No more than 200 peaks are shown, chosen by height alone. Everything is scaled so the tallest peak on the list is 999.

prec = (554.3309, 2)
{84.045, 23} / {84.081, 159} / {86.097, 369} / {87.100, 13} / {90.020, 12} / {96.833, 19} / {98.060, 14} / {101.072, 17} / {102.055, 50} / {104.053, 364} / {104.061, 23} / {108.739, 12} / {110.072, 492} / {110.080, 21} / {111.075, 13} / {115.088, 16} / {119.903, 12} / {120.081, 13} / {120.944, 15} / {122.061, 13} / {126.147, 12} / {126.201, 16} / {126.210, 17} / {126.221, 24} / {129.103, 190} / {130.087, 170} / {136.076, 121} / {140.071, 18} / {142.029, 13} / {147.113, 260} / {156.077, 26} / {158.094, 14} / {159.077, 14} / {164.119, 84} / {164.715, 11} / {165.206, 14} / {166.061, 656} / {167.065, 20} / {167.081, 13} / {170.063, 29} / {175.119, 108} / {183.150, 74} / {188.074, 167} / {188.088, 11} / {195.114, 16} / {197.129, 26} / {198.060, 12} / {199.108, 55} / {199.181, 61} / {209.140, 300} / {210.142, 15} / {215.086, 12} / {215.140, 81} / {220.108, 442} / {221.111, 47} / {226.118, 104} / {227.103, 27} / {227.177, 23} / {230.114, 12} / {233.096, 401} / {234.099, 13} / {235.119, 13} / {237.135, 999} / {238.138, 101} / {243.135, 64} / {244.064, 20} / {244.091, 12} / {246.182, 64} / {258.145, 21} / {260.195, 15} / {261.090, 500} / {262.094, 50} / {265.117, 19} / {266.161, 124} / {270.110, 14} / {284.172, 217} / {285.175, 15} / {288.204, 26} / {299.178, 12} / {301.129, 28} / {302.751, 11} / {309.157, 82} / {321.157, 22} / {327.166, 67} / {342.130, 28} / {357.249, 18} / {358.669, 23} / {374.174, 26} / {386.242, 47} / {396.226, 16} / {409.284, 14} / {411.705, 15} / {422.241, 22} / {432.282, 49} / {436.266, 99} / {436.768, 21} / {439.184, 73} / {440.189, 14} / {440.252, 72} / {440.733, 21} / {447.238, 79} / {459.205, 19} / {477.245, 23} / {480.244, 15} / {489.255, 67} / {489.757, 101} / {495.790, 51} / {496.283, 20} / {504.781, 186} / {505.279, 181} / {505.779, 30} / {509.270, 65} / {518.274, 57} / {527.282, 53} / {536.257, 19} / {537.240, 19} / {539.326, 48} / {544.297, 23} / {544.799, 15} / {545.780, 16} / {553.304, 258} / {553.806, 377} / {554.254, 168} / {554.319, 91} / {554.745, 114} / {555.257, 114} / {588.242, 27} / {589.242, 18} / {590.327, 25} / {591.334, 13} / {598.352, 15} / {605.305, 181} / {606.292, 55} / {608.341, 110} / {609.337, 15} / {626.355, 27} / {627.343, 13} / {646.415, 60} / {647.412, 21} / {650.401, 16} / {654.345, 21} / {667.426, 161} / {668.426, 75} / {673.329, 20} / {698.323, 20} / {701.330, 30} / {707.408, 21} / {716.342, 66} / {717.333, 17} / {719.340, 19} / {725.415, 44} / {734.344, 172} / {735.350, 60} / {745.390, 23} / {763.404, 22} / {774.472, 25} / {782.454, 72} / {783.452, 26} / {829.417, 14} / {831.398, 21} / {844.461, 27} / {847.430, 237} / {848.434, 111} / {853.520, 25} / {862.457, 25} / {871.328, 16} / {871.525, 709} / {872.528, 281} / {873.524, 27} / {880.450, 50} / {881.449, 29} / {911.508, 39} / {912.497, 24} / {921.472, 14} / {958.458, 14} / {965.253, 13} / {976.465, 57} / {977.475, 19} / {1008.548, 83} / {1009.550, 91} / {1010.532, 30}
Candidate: VHPQTLSVVK 0.99
PTMs: none | Calculated monoisotopic mass: 1106.6448 Da | Share of listed intensity explained: 35% | Cleavages seen: 7 of 9 | Protein match: Glycine cleavage system P protein (Gldc, Q9VH09) | Residues: 199-208 | Measured neutral mass: 1106.647 Da
Assigned peaks:
imm. Q-NH3: 84.045
imm. K-NH3: 84.081
imm. L/I: 86.097
imm. L/I M+1: 87.100
imm. Q: 101.072
imm. H: 110.072
imm. H M+1: 111.075
y1-H2O: 129.103
y1-NH3: 130.087
y1: 147.113
a2: 209.140
a2 M+1: 210.142
b2: 237.135
b2 M+1: 238.138
y2: 246.182
internal-PQT-H2O: 309.157
internal-PQT: 327.166
y4: 432.282
y8(2+): 436.266
y8(2+) M+1: 436.768
internal-PQTL: 440.252
y9-H2O(2+): 495.790
y9-NH3(2+): 496.283
internal-PQTLS: 527.282
internal-PQTLSV: 626.355
y6: 646.415
y6 M+1: 647.412
b7: 763.404
y7: 774.472
b8-H2O: 844.461
y8-H2O: 853.520
y8: 871.525
y8 M+1: 872.528
y8 M+2: 873.524

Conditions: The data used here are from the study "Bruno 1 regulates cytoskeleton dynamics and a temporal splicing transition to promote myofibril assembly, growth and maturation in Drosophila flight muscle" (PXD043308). The biological material was derived from Drosophila melanogaster. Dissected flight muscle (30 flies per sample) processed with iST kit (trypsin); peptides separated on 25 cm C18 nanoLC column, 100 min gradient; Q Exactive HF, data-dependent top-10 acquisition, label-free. enzyme=trypsin. For these measurements the instrument was Q Exactive HF and fragmentation was done by HCD.